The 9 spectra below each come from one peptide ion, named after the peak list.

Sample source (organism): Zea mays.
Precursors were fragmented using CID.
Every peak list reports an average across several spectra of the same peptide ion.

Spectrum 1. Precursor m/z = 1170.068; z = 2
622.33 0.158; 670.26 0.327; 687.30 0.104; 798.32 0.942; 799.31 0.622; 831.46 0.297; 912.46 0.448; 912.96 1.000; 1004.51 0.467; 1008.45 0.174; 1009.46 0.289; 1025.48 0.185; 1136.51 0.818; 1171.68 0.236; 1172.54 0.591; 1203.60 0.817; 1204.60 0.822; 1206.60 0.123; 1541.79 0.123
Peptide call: DTDPSPGQPLQPGMSSSGVGVIGR, probability 90%
Calculated monoisotopic mass: 2338.1223 Da
Assignments:
670.26 → b7
798.32 → b8
831.46 → y9
912.46 → y19^2+
1004.51 → y21^2+
1008.45 → b10
1136.51 → b11
1203.60 → y13
1204.60 → y13 13C
1541.79 → y16

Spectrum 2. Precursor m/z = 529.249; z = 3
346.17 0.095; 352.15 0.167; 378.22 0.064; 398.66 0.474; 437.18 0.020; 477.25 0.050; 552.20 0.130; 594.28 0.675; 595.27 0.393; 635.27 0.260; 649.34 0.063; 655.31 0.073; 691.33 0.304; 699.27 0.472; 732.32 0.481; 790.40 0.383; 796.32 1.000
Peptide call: DVHLEPVPFDM(+15.99)DR, probability 99%
Calculated monoisotopic mass: 1584.7242 Da
Assignments:
346.17 → b6^2+
352.15 → b3
398.66 → y6^2+
437.18 → y3
477.25 → int. HLEP
552.20 → y4
594.28 → b5
595.27 → b5 13C
635.27 → y5-CH4SO
691.33 → b6
699.27 → y5
732.32 → y6-CH4SO
790.40 → b7
796.32 → y6

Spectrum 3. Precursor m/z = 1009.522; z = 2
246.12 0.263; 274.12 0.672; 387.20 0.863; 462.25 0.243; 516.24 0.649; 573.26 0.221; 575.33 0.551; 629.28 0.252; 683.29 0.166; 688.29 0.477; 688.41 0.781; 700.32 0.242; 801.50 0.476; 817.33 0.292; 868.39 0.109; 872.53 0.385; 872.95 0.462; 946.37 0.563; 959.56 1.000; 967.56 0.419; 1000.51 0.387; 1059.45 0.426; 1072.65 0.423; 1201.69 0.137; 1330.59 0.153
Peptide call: C(+57.02)LIEGDEEISAIILDTVK, probability 99%
Calculated monoisotopic mass: 2017.0289 Da
Assignments:
246.12 → a2
274.12 → b2
387.20 → b3
462.25 → y4
516.24 → b4
573.26 → b5
575.33 → y5
688.29 → b6
688.41 → y6
801.50 → y7
817.33 → b7
872.53 → y8
872.95 → y16^2+
946.37 → b8
959.56 → y9
1000.51 → precursor-H2O^2+
1059.45 → b9
1072.65 → y10
1201.69 → y11
1330.59 → b12

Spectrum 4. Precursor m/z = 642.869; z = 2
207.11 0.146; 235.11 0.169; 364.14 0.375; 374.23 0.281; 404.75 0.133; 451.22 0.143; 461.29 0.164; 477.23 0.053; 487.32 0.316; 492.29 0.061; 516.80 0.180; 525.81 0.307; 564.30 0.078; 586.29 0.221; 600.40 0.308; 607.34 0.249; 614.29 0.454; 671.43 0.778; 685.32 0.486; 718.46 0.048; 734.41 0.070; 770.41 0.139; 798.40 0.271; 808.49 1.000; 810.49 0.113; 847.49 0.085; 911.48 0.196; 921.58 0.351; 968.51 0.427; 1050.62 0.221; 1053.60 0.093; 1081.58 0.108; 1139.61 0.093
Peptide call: AYELHALLGLGK, probability 99%
Calculated monoisotopic mass: 1283.7238 Da
Assignments:
207.11 → a2
235.11 → b2
364.14 → b3
374.23 → y4
404.75 → y8^2+
451.22 → int. ELHA
461.29 → y9^2+
477.23 → b4
487.32 → y5
516.80 → y10-H2O^2+
525.81 → y10^2+
586.29 → a5
600.40 → y6
607.34 → y11^2+
614.29 → b5
671.43 → y7
685.32 → b6
770.41 → a7
798.40 → b7
808.49 → y8
911.48 → b8
921.58 → y9
968.51 → b9
1050.62 → y10
1053.60 → a10
1081.58 → b10

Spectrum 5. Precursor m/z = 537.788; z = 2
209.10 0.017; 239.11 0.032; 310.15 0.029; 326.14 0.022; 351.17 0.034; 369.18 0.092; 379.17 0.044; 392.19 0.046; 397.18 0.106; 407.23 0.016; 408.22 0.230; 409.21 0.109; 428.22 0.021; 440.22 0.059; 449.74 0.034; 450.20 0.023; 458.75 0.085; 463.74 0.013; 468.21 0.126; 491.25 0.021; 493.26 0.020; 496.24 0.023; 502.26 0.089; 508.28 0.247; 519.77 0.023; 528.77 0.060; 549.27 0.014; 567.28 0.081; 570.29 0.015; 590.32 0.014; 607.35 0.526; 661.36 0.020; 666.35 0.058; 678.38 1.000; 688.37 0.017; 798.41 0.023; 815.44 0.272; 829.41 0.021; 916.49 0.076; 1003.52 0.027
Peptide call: ASTHAVVYAR, probability 99%
Calculated monoisotopic mass: 1073.5618 Da
Assignments:
209.10 → int. HA
239.11 → int. TH
310.15 → int. THA
326.14 → int. STH
369.18 → a4
379.17 → b4-H2O
392.19 → y3-NH3
397.18 → b4
407.23 → int. HAVV
408.22 → y7^2+
409.21 → y3
440.22 → a5
449.74 → y8-H2O^2+
450.20 → b5-H2O
458.75 → y8^2+
468.21 → b5
491.25 → y4-NH3
493.26 → y9-H2O^2+
502.26 → y9^2+
508.28 → y4
528.77 → precursor-H2O^2+
549.27 → b6-H2O
567.28 → b6
590.32 → y5-NH3
607.35 → y5
661.36 → y6-NH3
666.35 → b7
678.38 → y6
798.41 → y7-NH3
815.44 → y7
829.41 → b8
916.49 → y8
1003.52 → y9

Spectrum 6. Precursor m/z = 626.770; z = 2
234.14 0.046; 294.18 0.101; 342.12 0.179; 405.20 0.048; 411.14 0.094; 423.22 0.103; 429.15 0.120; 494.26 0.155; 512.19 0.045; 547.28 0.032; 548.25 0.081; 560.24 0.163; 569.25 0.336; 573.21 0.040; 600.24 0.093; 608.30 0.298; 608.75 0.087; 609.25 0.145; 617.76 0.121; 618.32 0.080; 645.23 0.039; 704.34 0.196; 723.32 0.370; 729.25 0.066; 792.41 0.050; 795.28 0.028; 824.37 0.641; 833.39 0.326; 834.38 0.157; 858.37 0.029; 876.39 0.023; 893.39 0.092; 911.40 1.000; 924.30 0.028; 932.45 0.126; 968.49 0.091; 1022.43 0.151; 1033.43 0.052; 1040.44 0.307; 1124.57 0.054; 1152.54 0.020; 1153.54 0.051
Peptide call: DPESTDNAEFK, probability 99%
Calculated monoisotopic mass: 1251.5255 Da
Assignments:
294.18 → y2
342.12 → b3
405.20 → y3-H2O
411.14 → b4-H2O
423.22 → y3
429.15 → b4
494.26 → y4
512.19 → b5-H2O
560.24 → y10-H2O^2+
569.25 → y10^2+
608.30 → y5
617.76 → precursor-H2O^2+
645.23 → b6
723.32 → y6
824.37 → y7
893.39 → y8-H2O
911.40 → y8
1022.43 → y9-H2O
1040.44 → y9

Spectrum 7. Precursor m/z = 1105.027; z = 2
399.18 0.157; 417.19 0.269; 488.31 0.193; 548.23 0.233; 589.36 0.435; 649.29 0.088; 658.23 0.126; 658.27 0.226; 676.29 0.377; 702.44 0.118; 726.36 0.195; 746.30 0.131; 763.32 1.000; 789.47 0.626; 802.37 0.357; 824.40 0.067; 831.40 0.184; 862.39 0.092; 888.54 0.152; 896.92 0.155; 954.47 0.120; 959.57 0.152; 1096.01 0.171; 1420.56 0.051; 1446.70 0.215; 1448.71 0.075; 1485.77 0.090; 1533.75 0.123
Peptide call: DSTIMQSPDDC(+57.02)AVSITSIIR, probability 99%
Calculated monoisotopic mass: 2208.0402 Da
Assignments:
399.18 → b4-H2O
417.19 → b4
488.31 → y4
548.23 → b5
589.36 → y5
658.23 → int. PDDC(+57.02)AV
658.27 → b6-H2O
676.29 → b6
702.44 → y6
746.30 → b7-NH3
763.32 → b7
789.47 → y7
831.40 → y15^2+
888.54 → y8
896.92 → y16^2+
959.57 → y9
1096.01 → precursor-H2O^2+
1420.56 → b13
1446.70 → y13
1533.75 → y14

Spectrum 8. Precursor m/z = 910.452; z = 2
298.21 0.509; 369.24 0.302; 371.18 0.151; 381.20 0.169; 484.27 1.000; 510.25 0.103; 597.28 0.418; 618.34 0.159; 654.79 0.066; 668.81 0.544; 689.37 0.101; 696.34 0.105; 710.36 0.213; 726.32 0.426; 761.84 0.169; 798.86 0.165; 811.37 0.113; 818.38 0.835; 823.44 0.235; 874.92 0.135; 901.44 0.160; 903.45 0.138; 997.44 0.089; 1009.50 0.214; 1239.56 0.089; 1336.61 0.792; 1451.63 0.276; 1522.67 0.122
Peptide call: AILADPDDGELLSEYAK, probability 99%
Calculated monoisotopic mass: 1818.8887 Da
Assignments:
298.21 → b3
369.24 → b4
381.20 → y3
484.27 → b5
510.25 → y4
597.28 → y5
668.81 → y12^2+
696.34 → b7
710.36 → y6
726.32 → y13^2+
761.84 → y14^2+
811.37 → b8
818.38 → y15^2+
823.44 → y7
874.92 → y16^2+
901.44 → precursor-H2O^2+
997.44 → b10
1009.50 → y9
1239.56 → y11
1336.61 → y12
1451.63 → y13
1522.67 → y14

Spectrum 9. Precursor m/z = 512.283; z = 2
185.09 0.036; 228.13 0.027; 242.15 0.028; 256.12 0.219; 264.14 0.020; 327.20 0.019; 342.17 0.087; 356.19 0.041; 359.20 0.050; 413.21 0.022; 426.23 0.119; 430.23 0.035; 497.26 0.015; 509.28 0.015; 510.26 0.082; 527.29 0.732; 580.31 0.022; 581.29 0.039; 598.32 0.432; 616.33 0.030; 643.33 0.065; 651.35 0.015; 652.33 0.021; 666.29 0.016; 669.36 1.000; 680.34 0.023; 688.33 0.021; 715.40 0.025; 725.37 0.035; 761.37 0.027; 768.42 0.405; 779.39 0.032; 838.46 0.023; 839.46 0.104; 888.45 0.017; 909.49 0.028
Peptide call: (+42.01)-AAAVAAPAPSR, probability 99%
Calculated monoisotopic mass: 1022.5509 Da
Assignments:
185.09 → b2
228.13 → a3
242.15 → int. AAV
256.12 → b3
264.14 → y5^2+
342.17 → y3-NH3
359.20 → y3
413.21 → y4-NH3
426.23 → b5
430.23 → y4
497.26 → b6
509.28 → y5-H2O
510.26 → y5-NH3
527.29 → y5
580.31 → y6-H2O
581.29 → y6-NH3
598.32 → y6
651.35 → y7-H2O
652.33 → y7-NH3
669.36 → y7
768.42 → y8
839.46 → y9